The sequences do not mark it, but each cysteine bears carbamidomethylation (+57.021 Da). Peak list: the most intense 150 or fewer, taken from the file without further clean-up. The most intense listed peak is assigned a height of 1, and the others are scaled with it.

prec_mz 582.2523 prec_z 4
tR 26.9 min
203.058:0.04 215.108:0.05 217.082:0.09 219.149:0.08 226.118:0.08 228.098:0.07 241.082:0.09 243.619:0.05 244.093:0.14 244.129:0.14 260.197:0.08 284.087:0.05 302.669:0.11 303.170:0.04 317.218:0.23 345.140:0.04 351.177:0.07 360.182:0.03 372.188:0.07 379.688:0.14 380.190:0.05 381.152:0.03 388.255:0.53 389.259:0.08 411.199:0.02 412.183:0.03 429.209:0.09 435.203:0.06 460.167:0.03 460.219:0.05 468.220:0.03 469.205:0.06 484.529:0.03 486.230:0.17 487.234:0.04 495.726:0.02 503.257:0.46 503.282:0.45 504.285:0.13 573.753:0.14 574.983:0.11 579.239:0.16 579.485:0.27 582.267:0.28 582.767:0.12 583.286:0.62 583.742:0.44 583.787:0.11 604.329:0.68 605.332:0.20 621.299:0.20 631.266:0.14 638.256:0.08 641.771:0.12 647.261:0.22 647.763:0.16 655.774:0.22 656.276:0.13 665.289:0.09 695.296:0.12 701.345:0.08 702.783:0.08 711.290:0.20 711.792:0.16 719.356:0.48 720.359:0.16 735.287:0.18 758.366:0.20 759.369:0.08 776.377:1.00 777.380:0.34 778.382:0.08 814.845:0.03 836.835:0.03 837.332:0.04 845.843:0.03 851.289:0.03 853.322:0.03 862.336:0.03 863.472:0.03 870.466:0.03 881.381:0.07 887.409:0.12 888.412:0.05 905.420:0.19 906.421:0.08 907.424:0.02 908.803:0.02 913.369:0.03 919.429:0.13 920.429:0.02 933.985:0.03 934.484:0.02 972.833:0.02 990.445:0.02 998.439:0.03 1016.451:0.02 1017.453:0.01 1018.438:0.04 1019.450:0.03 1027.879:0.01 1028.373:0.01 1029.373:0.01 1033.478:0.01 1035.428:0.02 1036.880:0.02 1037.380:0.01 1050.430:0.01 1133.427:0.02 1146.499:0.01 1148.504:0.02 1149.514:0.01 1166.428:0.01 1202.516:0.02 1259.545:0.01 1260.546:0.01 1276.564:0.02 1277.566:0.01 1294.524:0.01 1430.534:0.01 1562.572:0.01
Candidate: KDQGGYTM(+31.99)HQDQEGDTDAGLK [85%] or none of these [15%]
Formula: C93H144N28O40S; Precursor error: -0.6 ppm
Ions assigned:
- y2+, 260.20
- y3+, 317.22
- y4+, 388.26
- y5+, 503.28
- y6+, 604.33
- y6++, 302.67
- y7+, 719.36
- y7++, 360.18
- y8+, 776.38
- y9+, 905.42
- y10+, 1033.48
- y11+, 1148.50
- y12+, 1276.56
- b2+, 244.13
- b3+, 372.19
- b4+, 429.21
- b4++, 215.11
- b5+, 486.23
- b5++, 243.62
- b8+, 913.37
- b9+, 1050.43
- b11++, 647.26
- b12++, 711.29
- y7-H2O+, 701.35
- y7-H2O++, 351.18
- y8-H2O+, 758.37
- y8-H2O++, 379.69
- y9-H2O+, 887.41
- y10-NH3+, 1016.45
- y12-NH3+, 1259.55
- b2-H2O+, 226.12
- b4-H2O+, 411.20
- b4-NH3+, 412.18
- b5-H2O+, 468.22
- b5-NH3+, 469.21
- b11-H2O++, 638.26
- b12-NH3++, 702.78
- b15-NH3++, 853.32
- int(DT), 217.08
- int(DQ), 244.09
- int(TDAG), 345.14
- int(HQD), 381.15
- y6++ M+1, 303.17
- y8-H2O++ M+1, 380.19
- y4+ M+1, 389.26
- b5+ M+1, 487.23
- y5+ M+1, 504.29
- y6+ M+1, 605.33
- b11++ M+1, 647.76
- b12++ M+1, 711.79
- y7+ M+1, 720.36
- y8-H2O+ M+1, 759.37
- y8+ M+1, 777.38
- y8+ M+2, 778.38
- y9-H2O+ M+1, 888.41
- y9+ M+1, 906.42
- y9+ M+2, 907.42
- y10-NH3+ M+1, 1017.45
- y11+ M+1, 1149.51
- y12-NH3+ M+1, 1260.55
- y12+ M+1, 1277.57

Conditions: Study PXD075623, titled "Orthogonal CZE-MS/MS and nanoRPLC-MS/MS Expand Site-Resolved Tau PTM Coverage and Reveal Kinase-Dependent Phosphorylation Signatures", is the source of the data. Biological source: Homo sapiens. Recorded for this sample: material: recombinant tau protein; treatment: GSK3β in vitro phosphorylation; tau isoform: 2N4R. The protein sample was treated with trypsin for digestion. Acquired on Orbitrap Exploris 480 with HCD.